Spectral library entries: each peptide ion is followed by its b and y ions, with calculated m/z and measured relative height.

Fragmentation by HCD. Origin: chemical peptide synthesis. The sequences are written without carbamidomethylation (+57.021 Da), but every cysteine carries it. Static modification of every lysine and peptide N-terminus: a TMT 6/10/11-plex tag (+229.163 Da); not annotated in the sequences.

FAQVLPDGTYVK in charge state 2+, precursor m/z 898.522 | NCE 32
(376.276, 42) <y1>
(377.239, 27) <b1>
(448.276, 28) <b2>
(475.344, 17) <y2>
(504.782, 1) <y7++>
(561.324, 1) <y8++>
(576.334, 72) <b3>
(638.407, 13) <y3>
(675.403, 79) <b4>
(739.455, 4) <y4>
(788.487, 79) <b5>
(796.477, 53) <y5>
(911.504, 7) <y6>
(1000.567, 22) <b7>
(1008.556, 100) <y7>
(1057.588, 2) <b8>
(1121.640, 30) <y8>
(1158.636, 5) <b9>
(1220.709, 12) <y9>
(1321.699, 5) <b10>
(1348.767, 5) <y10>
(1419.804, 9) <y11>
(1420.767, 9) <b11>

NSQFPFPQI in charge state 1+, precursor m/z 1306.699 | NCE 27
(344.213, 5) <b1>
(357.213, 25) <y3>
(431.245, 5) <b2>
(504.282, 2) <y4>
(559.304, 26) <b3>
(601.334, 16) <y5>
(706.372, 100) <b4>
(748.403, 10) <y6>
(803.425, 6) <b5>
(950.493, 70) <b6>
(1175.605, 13) <b8>

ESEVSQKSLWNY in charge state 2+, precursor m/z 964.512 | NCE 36
(182.081, 2) <y1>
(296.124, 3) <y2>
(359.213, 43) <b1>
(446.245, 18) <b2>
(482.203, 1) <y3>
(575.287, 75) <b3>
(623.856, 51) <b7++>
(667.372, 100) <b8++>
(674.356, 39) <b4>
(723.914, 61) <b9++>
(761.388, 24) <b5>
(816.953, 34) <b10++>
(873.975, 43) <b11++>
(889.446, 27) <b6>
(1039.577, 13) <y6>
(1167.636, 5) <y7>
(1246.704, 10) <b7>
(1254.668, 15) <y8>
(1333.736, 6) <b8>
(1353.736, 8) <y9>
(1482.779, 2) <y10>
(1569.811, 7) <y11>

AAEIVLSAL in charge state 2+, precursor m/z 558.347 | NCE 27
(132.102, 9) <y1>
(203.139, 23) <y2>
(290.171, 10) <y3>
(403.255, 4) <y4>
(501.287, 6) <b3>
(614.371, 53) <b4>
(713.440, 100) <b5>
(826.524, 32) <b6>
(913.556, 16) <b7>
(984.593, 3) <b8>

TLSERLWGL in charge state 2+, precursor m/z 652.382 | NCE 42
(132.102, 22) <y1>
(189.123, 23) <y2>
(331.218, 85) <b1>
(375.203, 17) <y3>
(408.742, 100) <b5++>
(444.302, 75) <b2>
(465.285, 13) <b6++>
(531.334, 68) <b3>
(558.324, 9) <b7++>
(586.835, 12) <b8++>
(644.388, 36) <y5>
(660.377, 55) <b4>
(773.430, 12) <y6>
(860.462, 29) <y7>
(973.547, 23) <y8>

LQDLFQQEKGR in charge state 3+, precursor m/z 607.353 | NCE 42
(175.119, 21) <y1>
(232.140, 10) <y2>
(295.203, 13) <y3++>
(343.254, 35) <b1>
(359.724, 3) <y4++>
(471.313, 18) <b2>
(561.317, 5) <y7++>
(586.340, 100) <b3>
(589.398, 5) <y3>
(617.859, 17) <y8++>
(675.372, 3) <y9++>
(699.424, 27) <b4>
(718.441, 3) <y4>
(739.402, 4) <y10++>
(823.469, 5) <b10++>
(846.492, 12) <b5>
(974.551, 6) <b6>
(1102.609, 1) <b7>
(1121.626, 4) <y7>
(1231.652, 2) <b8>
(1234.711, 1) <y8>
(1349.737, 2) <y9>

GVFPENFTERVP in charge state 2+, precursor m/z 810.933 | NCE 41
(116.071, 19) <y1>
(215.139, 6) <y2>
(287.192, 70) <b1>
(371.240, 33) <y3>
(386.260, 83) <b2>
(500.283, 7) <y4>
(533.328, 100) <b3>
(630.381, 5) <b4>
(703.867, 35) <b10++>
(759.424, 23) <b5>
(862.442, 25) <y7>
(873.467, 49) <b6>
(991.484, 9) <y8>
(1020.535, 8) <b7>
(1088.537, 35) <y9>
(1121.583, 6) <b8>
(1235.605, 20) <y10>

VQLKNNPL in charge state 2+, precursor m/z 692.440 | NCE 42
(229.155, 63) <y2>
(329.239, 95) <b1>
(343.198, 2) <y3>
(457.297, 100) <b2>
(464.323, 22) <b4++>
(521.345, 30) <b5++>
(570.381, 31) <b3>
(578.366, 42) <b6++>
(626.893, 4) <b7++>
(814.498, 10) <y5>
(927.582, 9) <y6>
(1041.682, 3) <b5>
(1055.641, 6) <y7>
(1155.725, 4) <b6>

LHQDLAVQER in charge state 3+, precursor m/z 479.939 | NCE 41
(175.119, 56) <y1>
(240.660, 23) <b2++>
(304.162, 8) <y2>
(304.690, 22) <b3++>
(343.254, 100) <b1>
(362.203, 87) <b4++>
(418.745, 3) <b5++>
(432.220, 22) <y3>
(454.264, 2) <b6++>
(480.313, 69) <b2>
(531.289, 29) <y4>
(602.326, 44) <y5>
(608.372, 3) <b3>
(715.410, 18) <y6>
(723.399, 15) <b4>
(830.437, 10) <y7>
(836.483, 1) <b5>
(907.520, 1) <b6>
(958.495, 2) <y8>

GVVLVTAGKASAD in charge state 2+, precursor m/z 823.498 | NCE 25
(287.192, 9) <b1>
(386.260, 34) <b2>
(485.328, 40) <b3>
(598.413, 47) <b4>
(642.426, 48) <b9++>
(677.945, 53) <b10++>
(697.481, 56) <b5>
(720.409, 5) <y5>
(721.461, 64) <b11++>
(756.979, 100) <b12++>
(777.430, 32) <y6>
(798.529, 19) <b6>
(848.468, 21) <y7>
(869.566, 18) <b7>
(949.515, 53) <y8>
(1048.584, 32) <y9>
(1161.668, 28) <y10>